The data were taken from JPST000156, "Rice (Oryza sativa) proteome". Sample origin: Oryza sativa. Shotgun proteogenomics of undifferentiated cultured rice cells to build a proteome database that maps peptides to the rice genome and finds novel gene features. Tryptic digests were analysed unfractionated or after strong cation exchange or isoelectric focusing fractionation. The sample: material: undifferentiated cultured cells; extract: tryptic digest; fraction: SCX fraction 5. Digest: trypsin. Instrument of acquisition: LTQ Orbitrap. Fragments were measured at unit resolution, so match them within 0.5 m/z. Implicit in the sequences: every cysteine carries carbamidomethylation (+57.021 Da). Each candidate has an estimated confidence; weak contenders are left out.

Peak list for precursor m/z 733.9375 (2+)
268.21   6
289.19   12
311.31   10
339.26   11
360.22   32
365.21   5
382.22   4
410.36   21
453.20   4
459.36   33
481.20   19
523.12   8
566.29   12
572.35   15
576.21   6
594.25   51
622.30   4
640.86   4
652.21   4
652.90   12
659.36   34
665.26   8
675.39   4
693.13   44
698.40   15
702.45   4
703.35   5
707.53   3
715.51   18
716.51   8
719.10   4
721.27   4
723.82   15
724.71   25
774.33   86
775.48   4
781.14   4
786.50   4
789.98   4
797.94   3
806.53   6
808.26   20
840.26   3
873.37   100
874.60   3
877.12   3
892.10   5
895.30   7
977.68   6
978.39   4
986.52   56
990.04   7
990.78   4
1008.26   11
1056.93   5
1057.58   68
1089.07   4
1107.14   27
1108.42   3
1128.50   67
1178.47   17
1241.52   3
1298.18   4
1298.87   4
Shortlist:
  APGLAALVDSLVAGGR, probability 99%
Formula: C64H111N19O20; Calculated monoisotopic mass: 1465.8253 Da; Precursor error: +24.0 ppm; Intensity explained: 79%; Bonds covered: 12 of 15; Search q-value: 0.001; Order not fixed by the main ion series: P2-G3, G14-R16
Assignments: y3 289.19, a4 311.31, b4 339.26, y4 360.22, a5 382.22, b5 410.36, a6 453.20, y5 459.36, b6 481.20, a7 566.29, y6 572.35, b7-H2O 576.21, b7 594.25, y7 659.36, b8-H2O 675.39, b8 693.13, y15^2 698.40, p-H2O^2 724.71, y8 774.33, y8+i 775.48, b9 808.26, y9 873.37, b10 895.30, y10 986.52, b11 1008.26, y11 1057.58, y12 1128.50, b13 1178.47, y13 1241.52